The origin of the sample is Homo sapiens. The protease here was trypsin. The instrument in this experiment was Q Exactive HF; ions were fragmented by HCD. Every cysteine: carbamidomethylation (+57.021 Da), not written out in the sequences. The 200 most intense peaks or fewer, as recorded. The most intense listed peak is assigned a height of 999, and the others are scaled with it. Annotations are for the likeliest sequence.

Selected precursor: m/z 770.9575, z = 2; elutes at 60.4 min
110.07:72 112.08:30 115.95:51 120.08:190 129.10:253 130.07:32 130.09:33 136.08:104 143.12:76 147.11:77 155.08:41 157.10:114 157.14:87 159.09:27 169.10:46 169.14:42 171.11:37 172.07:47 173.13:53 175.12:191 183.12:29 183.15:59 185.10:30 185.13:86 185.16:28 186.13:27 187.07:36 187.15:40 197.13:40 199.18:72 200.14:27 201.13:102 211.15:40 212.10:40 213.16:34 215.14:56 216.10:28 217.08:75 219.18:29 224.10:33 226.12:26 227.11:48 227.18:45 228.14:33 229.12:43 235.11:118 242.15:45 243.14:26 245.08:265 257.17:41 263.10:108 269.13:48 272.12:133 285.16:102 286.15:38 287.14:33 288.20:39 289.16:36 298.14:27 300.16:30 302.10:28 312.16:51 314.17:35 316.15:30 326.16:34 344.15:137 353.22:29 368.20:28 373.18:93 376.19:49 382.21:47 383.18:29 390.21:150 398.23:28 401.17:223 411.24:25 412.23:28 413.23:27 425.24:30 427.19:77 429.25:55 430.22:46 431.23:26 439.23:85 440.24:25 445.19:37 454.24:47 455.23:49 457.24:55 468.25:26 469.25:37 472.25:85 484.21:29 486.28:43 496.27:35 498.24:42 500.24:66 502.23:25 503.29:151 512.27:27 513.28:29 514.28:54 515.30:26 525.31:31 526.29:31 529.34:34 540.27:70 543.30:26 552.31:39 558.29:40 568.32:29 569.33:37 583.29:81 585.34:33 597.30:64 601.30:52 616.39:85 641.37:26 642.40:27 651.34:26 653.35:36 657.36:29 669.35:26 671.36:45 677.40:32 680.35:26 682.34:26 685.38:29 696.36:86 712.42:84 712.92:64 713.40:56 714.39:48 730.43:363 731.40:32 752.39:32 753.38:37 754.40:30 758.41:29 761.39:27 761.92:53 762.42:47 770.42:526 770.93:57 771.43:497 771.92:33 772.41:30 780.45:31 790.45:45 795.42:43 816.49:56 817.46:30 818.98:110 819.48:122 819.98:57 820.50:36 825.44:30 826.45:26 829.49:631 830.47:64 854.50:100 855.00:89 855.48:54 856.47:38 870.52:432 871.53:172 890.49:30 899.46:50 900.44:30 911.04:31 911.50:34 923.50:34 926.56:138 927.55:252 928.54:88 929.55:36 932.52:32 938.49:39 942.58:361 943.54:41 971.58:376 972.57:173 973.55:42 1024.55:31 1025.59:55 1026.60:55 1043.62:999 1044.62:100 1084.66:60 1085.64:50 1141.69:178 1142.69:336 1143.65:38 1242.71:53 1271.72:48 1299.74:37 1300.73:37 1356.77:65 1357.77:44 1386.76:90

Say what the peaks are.
mz,ion
175.12,y1
288.20,y2
529.34,y4
870.52,y7
971.58,y8
1084.66,y9
1141.69,y10
1242.71,y11
1299.74,y12
1356.77,y13
185.13,b2
242.15,b3
457.24,b6
671.36,b8
899.46,b10
641.37,y12-H2O²⁺
382.21,b5-H2O
439.23,b6-H2O
552.31,b7-H2O
653.35,b8-H2O
157.14,a2
429.25,a6
440.24,b6-H2O iso1
871.53,y7 iso1
1357.77,y13 iso1

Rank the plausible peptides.
IAGGTGITPMLQLIR
Match confidence: very high